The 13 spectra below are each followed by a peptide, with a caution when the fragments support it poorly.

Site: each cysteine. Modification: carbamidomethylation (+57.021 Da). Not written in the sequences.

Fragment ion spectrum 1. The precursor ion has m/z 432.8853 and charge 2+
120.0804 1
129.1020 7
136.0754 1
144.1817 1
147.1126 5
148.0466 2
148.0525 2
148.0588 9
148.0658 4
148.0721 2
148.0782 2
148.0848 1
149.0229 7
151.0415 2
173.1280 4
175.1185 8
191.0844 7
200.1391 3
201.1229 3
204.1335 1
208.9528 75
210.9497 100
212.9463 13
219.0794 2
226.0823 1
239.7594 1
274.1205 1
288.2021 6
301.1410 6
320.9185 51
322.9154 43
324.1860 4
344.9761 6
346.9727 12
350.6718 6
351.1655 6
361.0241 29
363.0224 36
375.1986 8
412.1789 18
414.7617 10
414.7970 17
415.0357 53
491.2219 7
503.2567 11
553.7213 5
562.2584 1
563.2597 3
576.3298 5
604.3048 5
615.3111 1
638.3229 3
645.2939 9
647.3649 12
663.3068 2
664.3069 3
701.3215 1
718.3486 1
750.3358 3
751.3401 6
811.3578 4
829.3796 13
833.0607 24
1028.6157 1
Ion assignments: nothing assigned
Interpretation: no peptide assigned

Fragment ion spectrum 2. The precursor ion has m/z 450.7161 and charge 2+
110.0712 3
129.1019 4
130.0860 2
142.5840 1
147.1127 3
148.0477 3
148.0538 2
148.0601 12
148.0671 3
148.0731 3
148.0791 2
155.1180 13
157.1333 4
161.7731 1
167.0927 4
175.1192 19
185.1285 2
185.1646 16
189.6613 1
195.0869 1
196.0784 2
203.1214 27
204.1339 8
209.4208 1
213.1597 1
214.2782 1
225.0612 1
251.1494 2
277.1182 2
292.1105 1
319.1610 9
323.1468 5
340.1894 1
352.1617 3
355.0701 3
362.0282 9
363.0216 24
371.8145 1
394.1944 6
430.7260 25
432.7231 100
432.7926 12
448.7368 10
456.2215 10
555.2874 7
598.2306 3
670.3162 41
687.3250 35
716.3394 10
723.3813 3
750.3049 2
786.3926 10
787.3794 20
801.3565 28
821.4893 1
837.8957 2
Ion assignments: y1 = 147.1127, y2 = 204.1339, y3 = 319.1610, y4 = 456.2215, y5 = 555.2874, y6 = 670.3162, y7 = 801.3565, y1-H2O = 129.1019, y1-NH3 = 130.0860, a2 = 203.1214, int(DVH) = 352.1617, H immonium = 110.0712
Interpretation: VMDVHDGK - 0.99
Precursor mass error: +0.6 ppm
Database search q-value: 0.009

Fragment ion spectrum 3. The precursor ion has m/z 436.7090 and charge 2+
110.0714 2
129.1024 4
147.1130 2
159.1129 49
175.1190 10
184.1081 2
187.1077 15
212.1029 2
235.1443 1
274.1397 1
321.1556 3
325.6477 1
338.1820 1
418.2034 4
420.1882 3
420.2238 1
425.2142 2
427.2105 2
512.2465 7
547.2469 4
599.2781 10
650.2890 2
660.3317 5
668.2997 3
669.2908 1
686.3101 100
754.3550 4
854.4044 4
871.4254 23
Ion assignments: y1 = 175.1190, y2 = 338.1820, y3 = 425.2142, y4 = 512.2465, y5 = 599.2781, y6 = 686.3101, b2 = 187.1077, b3 = 274.1397, y2-NH3 = 321.1556, y6-H2O = 668.2997, a2 = 159.1129
Interpretation: SVSSSSYR - 0.95
Precursor mass error: -0.1 ppm
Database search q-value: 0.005
Protein match: Vimentin (Vim, P20152)

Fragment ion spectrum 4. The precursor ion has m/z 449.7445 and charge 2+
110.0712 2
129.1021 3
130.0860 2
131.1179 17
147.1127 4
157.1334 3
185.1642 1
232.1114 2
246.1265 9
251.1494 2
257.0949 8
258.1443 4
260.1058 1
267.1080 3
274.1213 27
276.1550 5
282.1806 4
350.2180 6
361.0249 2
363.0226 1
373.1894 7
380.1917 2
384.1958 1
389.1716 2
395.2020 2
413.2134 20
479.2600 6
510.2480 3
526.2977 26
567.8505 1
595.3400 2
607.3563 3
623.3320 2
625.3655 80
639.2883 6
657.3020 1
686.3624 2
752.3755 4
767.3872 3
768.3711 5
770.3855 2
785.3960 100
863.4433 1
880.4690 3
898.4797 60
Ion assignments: y1 = 147.1127, y2 = 276.1550, y3 = 413.2134, y4 = 526.2977, y5 = 625.3655, y6 = 785.3960, b2 = 274.1213, b3 = 373.1894, b5 = 623.3320, b6 = 752.3755, y1-H2O = 129.1021, y1-NH3 = 130.0860, y2-H2O = 258.1443, y3-H2O = 395.2020, y5-H2O = 607.3563, y6-H2O = 767.3872, y6-NH3 = 768.3711, y6-H2O(2+) = 384.1958, a2 = 246.1265, a5 = 595.3400, parent = 898.4797, int(CV-CO) = 232.1114, int(LH) = 251.1494, int(CV) = 260.1058, int(HE) = 267.1080, int(VLH) = 350.2180, int(LHE) = 380.1917, int(VLHE) = 479.2600, int(CVLH) = 510.2480, H immonium = 110.0712
Interpretation: LCVLHEK - 0.98
Precursor mass error: +0.2 ppm
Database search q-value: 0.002

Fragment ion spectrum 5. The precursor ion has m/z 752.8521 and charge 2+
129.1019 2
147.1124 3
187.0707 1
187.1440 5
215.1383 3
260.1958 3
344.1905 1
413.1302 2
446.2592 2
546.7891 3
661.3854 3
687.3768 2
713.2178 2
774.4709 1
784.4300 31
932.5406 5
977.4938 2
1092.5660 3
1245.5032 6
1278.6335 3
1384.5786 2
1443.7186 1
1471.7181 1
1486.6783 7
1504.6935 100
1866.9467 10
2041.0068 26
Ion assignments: y1 = 147.1124, y2 = 260.1958, y4 = 446.2592, y6 = 661.3854, y7 = 774.4709, y9 = 932.5406, y10 = 1092.5660, y10(2+) = 546.7891, y12 = 1278.6335, b4 = 413.1302, b12 = 1245.5032, y1-H2O = 129.1019, b7-H2O = 713.2178, parent = 1504.6935
Interpretation: (-17.03)-QDGECGTLSKGELK - 0.99
Precursor mass error: +1.4 ppm
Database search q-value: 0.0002
Protein match: Filaggrin-2 (FLG2, Q5D862)

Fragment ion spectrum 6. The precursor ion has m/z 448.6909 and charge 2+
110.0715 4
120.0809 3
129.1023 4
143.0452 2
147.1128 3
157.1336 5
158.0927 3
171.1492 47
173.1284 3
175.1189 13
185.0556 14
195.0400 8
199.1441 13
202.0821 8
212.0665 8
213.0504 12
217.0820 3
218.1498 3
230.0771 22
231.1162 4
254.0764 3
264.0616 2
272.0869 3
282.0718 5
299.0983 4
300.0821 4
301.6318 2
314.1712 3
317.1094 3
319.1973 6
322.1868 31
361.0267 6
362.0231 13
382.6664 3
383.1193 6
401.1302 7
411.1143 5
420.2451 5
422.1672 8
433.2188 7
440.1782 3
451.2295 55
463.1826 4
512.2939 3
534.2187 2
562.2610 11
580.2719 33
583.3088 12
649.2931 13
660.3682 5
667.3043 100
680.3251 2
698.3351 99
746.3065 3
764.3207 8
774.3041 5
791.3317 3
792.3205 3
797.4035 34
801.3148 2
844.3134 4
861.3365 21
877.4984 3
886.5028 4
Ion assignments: y1 = 175.1189, y2 = 322.1868, y3 = 451.2295, y4 = 580.2719, y5 = 667.3043, b2 = 230.0771, b3 = 317.1094, y1-NH3 = 158.0927, y3-H2O = 433.2188, y4-H2O = 562.2610, y5-H2O = 649.2931, y6-NH3 = 764.3207, y6-NH3(2+) = 382.6664, b2-H2O = 212.0665, b2-NH3 = 213.0504, b3-H2O = 299.0983, b3-NH3 = 300.0821, a2 = 202.0821, parent-NH3(2+) = 440.1782, int(SE) = 217.0820, F immonium = 120.0809
Interpretation: DNSEEFR - 0.85
Precursor mass error: +0.1 ppm
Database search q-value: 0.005
Protein match: Ataxin-2-like protein (Atxn2l, Q7TQH0)

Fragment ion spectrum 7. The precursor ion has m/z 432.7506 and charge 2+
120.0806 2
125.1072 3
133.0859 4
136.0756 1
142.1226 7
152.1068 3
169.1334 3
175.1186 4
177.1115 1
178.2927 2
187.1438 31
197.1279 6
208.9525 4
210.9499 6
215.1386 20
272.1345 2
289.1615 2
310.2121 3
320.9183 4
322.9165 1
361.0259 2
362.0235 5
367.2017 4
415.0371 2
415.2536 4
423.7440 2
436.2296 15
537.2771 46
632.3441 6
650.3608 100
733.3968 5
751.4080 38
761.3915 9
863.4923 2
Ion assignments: y1 = 175.1186, y2 = 289.1615, y3 = 436.2296, y4 = 537.2771, y5 = 650.3608, y6 = 751.4080, b2 = 215.1386, y2-NH3 = 272.1345, y5-H2O = 632.3441, y6-H2O = 733.3968, y6-H2O(2+) = 367.2017, b2-H2O = 197.1279, b3-H2O = 310.2121, a2 = 187.1438, parent-H2O(2+) = 423.7440, F immonium = 120.0806
Interpretation: LTLTFNR - 0.98
Precursor mass error: +0.2 ppm
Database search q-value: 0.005
Protein match: ATP synthase F(1) complex subunit gamma, mitochondrial (Atp5f1c, Q91VR2)

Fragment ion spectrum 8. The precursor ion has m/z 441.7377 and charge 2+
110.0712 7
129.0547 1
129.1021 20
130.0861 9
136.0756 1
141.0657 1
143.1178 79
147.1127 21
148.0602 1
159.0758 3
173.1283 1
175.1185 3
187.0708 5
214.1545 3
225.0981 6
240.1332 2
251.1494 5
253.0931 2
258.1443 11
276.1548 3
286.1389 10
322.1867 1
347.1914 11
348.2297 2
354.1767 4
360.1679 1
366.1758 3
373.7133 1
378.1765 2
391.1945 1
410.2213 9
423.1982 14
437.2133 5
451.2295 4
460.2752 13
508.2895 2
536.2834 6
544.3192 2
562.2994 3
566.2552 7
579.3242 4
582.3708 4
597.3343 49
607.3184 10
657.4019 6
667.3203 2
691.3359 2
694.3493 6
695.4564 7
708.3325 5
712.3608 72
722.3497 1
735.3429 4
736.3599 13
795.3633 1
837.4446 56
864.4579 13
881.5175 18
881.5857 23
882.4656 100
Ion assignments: y1 = 147.1127, y2 = 276.1548, y3 = 347.1914, y4 = 460.2752, y5 = 597.3343, y6 = 712.3608, b3 = 286.1389, b4 = 423.1982, b5 = 536.2834, b6 = 607.3184, b7 = 736.3599, y1-H2O = 129.1021, y1-NH3 = 130.0861, y5-H2O = 579.3242, y6-H2O = 694.3493, a2 = 143.1178, a3 = 258.1443, a5 = 508.2895, parent = 882.4656, int(DH-CO) = 225.0981, int(HI) = 251.1494, int(DH) = 253.0931, int(HIA) = 322.1867, int(DHI) = 366.1758, int(DHIA) = 437.2133, int(HIAE) = 451.2295, H immonium = 110.0712
Interpretation: LGDHIAEK - 0.90
Precursor mass error: +0.2 ppm
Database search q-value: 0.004
Protein match: Protein virilizer homolog (Virma, A2AIV2)

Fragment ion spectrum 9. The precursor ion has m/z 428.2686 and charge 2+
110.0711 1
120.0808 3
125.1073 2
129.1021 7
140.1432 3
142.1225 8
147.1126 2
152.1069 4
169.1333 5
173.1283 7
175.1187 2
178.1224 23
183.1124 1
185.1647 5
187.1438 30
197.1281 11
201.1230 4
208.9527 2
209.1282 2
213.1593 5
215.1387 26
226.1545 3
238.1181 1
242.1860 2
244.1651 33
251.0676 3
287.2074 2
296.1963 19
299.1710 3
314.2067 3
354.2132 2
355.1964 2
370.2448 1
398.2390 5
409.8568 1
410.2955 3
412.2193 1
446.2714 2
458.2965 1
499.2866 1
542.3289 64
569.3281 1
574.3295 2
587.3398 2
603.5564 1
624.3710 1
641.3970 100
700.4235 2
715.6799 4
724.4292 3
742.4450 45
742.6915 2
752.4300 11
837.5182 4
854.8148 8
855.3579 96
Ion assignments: y1 = 147.1126, y2 = 244.1651, y5 = 542.3289, y6 = 641.3970, y7 = 742.4450, b2 = 215.1387, b3 = 314.2067, y1-H2O = 129.1021, y2-H2O = 226.1545, y3-H2O = 354.2132, y3-NH3 = 355.1964, y4-NH3 = 412.2193, y6-NH3 = 624.3710, y7-H2O = 724.4292, b2-H2O = 197.1281, b3-H2O = 296.1963, a2 = 187.1438, int(TV-CO) = 173.1283, int(TV-H2O) = 183.1124, int(VL-CO) = 185.1647, int(TV) = 201.1230, int(VL) = 213.1593, int(LGQ) = 299.1710, int(VLGQ) = 398.2390
Interpretation: LTVLGQPK - 0.80

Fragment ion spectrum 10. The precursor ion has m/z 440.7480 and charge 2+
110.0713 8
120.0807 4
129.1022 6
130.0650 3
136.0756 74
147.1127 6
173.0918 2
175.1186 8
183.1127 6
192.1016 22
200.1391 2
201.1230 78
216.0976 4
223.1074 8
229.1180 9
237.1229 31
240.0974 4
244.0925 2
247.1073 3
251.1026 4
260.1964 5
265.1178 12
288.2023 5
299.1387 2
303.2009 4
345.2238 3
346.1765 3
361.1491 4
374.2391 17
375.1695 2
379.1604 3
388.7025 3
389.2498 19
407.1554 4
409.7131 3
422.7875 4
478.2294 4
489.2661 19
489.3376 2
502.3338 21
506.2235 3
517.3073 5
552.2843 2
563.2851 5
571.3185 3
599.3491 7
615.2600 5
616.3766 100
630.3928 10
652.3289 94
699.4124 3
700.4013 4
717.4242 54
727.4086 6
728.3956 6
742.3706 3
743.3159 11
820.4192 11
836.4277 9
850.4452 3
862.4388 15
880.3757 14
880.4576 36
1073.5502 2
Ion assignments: y1 = 175.1186, y2 = 288.2023, y3 = 389.2498, y4 = 502.3338, y5 = 616.3766, y6 = 717.4242, b2 = 265.1178, b3 = 379.1604, y5-NH3 = 599.3491, y6-H2O = 699.4124, y6-NH3 = 700.4013, b2-H2O = 247.1073, b3-H2O = 361.1491, a2 = 237.1229, int(TN) = 216.0976, Y immonium = 136.0756
Interpretation: YTNLTLR - 0.95
Precursor mass error: +0.0 ppm
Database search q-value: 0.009
Protein match: WD repeat-containing protein 1 (Wdr1, O88342)

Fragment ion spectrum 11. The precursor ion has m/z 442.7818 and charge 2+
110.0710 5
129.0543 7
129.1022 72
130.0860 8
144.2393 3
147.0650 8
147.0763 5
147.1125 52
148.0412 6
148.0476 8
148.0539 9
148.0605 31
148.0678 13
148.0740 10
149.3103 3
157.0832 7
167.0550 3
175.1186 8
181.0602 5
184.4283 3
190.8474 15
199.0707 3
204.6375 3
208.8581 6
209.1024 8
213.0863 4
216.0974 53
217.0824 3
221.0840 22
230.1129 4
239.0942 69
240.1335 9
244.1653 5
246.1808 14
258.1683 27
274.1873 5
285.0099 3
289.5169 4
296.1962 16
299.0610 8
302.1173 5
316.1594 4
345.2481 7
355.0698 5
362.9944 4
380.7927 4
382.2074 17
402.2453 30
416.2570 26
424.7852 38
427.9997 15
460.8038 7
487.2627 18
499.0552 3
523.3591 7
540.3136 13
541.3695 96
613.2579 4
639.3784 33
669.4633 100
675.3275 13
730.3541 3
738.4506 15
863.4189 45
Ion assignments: y1 = 147.1125, y2 = 246.1808, y3 = 345.2481, y5 = 541.3695, y6 = 669.4633, b2 = 216.0974, b5 = 540.3136, b6 = 639.3784, b7 = 738.4506, y1-H2O = 129.1022, y1-NH3 = 130.0860, b2-NH3 = 199.0707, int(PVV) = 296.1962
Interpretation: SQKPVVVK - 0.70

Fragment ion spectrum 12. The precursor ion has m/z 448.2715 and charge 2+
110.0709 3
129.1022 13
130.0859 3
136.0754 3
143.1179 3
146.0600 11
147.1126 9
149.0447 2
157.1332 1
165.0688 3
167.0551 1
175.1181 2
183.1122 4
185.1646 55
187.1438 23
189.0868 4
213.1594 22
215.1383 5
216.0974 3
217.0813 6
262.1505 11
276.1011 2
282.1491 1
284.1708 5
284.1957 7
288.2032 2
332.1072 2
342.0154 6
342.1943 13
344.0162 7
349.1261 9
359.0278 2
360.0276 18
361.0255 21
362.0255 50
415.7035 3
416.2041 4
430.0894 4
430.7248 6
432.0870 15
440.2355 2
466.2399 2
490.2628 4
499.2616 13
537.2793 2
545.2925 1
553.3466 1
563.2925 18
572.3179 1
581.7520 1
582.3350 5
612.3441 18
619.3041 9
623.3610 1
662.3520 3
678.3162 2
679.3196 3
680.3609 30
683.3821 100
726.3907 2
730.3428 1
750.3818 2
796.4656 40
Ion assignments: y1 = 147.1126, y2 = 284.1708, y4 = 499.2616, y5 = 612.3441, y6 = 683.3821, y6(2+) = 342.1943, y7 = 796.4656, b2 = 213.1594, b3 = 284.1957, y1-H2O = 129.1022, y1-NH3 = 130.0859, a2 = 185.1646, int(SQ) = 216.0974, int(LSQH) = 466.2399, H immonium = 110.0709
Interpretation: VLALSQHK - 0.90
Precursor mass error: -0.3 ppm
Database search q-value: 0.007
Protein match: Pumilio homolog 2 (Pum2, Q80U58)

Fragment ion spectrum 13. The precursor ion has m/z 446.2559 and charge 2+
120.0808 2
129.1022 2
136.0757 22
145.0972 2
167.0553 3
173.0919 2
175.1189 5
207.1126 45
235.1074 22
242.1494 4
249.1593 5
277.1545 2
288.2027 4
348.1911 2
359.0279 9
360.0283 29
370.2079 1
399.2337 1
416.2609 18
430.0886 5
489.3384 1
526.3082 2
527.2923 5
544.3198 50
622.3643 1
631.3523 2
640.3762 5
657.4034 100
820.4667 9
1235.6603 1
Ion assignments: y1 = 175.1189, y2 = 288.2027, y3 = 416.2609, y4 = 544.3198, y5 = 657.4034, y6 = 820.4667, b2 = 235.1074, b3 = 348.1911, y3-NH3 = 399.2337, y4-H2O = 526.3082, y4-NH3 = 527.2923, y5-NH3 = 640.3762, a2 = 207.1126, int(LQ) = 242.1494, int(YL-CO) = 249.1593, int(YL) = 277.1545, int(LQQ) = 370.2079, Y immonium = 136.0757
Interpretation: AYLQQLR - 0.95
Precursor mass error: -0.2 ppm
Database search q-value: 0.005
Protein match: Actin-related protein 2/3 complex subunit 3 (Arpc3, Q9JM76)

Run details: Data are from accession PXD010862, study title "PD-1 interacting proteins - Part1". The sample was obtained from Mus musculus. The study identifies proteins interacting with the coinhibitory receptor PD-1 in primary mouse CD4+ effector T cells by affinity purification of endogenously Twin-Strep-tagged PD-1 followed by mass spectrometry. Cells from PD-1-OST knock-in mice and from wild-type control mice were left unstimulated or treated with pervanadate for 2, 5 or 15 min, in three independent biological replicates. Short-term expanded CD4+ T cells were lysed in n-dodecyl-β-maltoside buffer. Affinity purification was on Strep-Tactin beads with D-biotin elution, then tryptic digestion. Analysis was on an Orbitrap Fusion Lumos using DDA HCD for the spectral library and SWATH-MS for quantification. Enzyme used for proteolysis: trypsin. Instrument = Orbitrap Fusion Lumos. Fragment m/z values are singly charged equivalents where a charge could be assigned, and as recorded otherwise.